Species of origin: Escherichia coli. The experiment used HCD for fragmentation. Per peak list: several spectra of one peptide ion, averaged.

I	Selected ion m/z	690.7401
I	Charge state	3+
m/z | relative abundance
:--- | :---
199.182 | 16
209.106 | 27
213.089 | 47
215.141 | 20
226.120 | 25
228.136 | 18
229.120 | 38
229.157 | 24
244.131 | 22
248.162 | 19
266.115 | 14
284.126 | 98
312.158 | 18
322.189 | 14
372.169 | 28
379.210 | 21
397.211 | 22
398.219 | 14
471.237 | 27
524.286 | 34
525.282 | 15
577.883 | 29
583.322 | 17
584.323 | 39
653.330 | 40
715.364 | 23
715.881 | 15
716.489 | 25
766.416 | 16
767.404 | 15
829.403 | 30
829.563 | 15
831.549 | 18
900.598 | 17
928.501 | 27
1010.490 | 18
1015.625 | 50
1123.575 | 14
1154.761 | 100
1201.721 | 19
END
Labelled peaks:
y11	1154.761
b2	229.120
y11²⁺	577.883
y8	831.549
b3-H2O	312.158
b6-H2O	583.322
Top candidate: DITATVDSIPLITASILAKK (60%)